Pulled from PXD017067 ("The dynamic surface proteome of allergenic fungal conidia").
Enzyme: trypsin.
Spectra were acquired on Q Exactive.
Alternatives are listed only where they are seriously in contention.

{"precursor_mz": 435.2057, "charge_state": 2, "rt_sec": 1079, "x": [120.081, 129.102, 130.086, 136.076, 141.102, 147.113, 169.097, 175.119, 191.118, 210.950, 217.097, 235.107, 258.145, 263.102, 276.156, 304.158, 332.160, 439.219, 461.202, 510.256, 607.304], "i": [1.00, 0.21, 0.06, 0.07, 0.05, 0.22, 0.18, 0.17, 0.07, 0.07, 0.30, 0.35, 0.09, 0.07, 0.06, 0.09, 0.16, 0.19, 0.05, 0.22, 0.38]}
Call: FDPAYEK, probability 99%
Mods: none; Molecular formula: C41H56N8O13; Precursor error: +0.2 ppm; Explained intensity: 85%; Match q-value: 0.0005; Protein: Catalase-peroxidase (katG, Q7Z7W6); Position in protein: 398-404; Order not fixed by the main ion series: F1-D2
Assigned peaks: 120.081 is Imm-F, 607.304 is y5, 235.107 is a2, 147.113 is y1, 510.256 is y4, 129.102 is y1-H2O, 439.219 is y3, 169.097 is internal-PA, 332.160 is a3, 304.158 is y5++, 258.145 is y2-H2O, 136.076 is Imm-Y, 263.102 is b2, 276.156 is y2, 130.086 is y1-NH3, 141.102 is internal-PA-CO, 461.202 is internal-PAYE